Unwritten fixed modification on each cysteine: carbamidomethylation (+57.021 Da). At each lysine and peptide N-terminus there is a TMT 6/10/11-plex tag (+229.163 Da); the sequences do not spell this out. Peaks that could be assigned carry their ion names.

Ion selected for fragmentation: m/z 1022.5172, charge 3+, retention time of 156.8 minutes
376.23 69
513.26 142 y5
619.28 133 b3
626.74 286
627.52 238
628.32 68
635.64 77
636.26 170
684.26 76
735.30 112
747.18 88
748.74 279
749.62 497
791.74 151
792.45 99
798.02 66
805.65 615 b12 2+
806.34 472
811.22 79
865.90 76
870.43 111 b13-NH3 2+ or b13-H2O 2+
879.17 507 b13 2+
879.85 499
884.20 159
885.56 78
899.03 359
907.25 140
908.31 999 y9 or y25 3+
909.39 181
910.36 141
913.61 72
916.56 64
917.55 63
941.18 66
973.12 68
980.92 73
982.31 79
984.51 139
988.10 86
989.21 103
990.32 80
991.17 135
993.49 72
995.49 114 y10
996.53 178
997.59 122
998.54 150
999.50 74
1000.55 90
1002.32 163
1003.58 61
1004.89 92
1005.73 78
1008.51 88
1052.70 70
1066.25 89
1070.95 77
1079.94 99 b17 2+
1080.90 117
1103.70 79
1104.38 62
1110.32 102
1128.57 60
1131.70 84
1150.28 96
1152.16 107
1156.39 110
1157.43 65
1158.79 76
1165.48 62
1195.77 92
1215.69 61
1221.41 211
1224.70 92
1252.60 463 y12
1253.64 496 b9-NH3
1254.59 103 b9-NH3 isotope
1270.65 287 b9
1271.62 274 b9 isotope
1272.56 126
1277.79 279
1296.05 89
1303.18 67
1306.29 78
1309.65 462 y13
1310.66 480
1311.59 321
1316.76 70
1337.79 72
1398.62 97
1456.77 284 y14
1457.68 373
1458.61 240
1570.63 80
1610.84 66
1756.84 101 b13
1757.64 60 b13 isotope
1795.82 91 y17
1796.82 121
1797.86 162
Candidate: IFEQHLGSEPEIFGPCSPGQLGPSPR, probability 99%
Chemical formula: C134[13C]4H210N35[15N]O41S | Theoretical neutral mass: 3064.5279 Da | Protein match: KICSTOR complex protein SZT2 (SZT2, Q5T011) | Residues: 2576-2601 | Stretches of unproven order: I1-E3, Q4-E9, P10-I12, P15-C16, P18-L21, G22-R26

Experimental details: The sample was taken from Homo sapiens. The sample: run type: fraction series; strain: Jurkat; material: cells; health: T-cell acute lymphoblastic leukemia cell line; time: 4 hours; tmt channels: vehicle (DMSO) x3, ALV1 1 µM, ALV2 1 µM; fraction: 1. Digestion enzyme: trypsin. For these measurements the instrument was Orbitrap Fusion Lumos and fragmentation was done by CID. Fragments were measured at unit resolution, so match them within 0.5 m/z.